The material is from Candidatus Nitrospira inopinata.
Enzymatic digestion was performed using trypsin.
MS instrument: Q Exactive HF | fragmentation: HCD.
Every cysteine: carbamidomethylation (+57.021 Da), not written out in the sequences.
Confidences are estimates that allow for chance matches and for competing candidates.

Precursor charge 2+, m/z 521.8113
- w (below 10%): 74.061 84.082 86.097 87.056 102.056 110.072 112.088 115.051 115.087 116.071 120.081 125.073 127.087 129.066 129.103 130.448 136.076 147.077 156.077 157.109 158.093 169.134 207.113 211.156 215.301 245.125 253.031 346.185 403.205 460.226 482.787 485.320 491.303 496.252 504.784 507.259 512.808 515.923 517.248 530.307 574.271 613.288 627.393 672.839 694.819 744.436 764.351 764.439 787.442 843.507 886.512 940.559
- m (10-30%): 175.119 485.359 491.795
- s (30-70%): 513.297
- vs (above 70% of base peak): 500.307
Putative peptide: RVSGLPK(carb)SR
P(correct): 0.75
Precursor neutral mass: 1041.608 Da
Fragment assignments: imm. L/I = 86.097, imm. R-17 = 112.088, y1-18 = 157.109, y1-17 = 158.093, y1 = 175.119, y2-17 = 245.125, p-18^2 = 512.808, p-17^2 = 513.297, y4 = 530.307, b7-17 = 764.439, y7 = 787.442, y8 = 886.512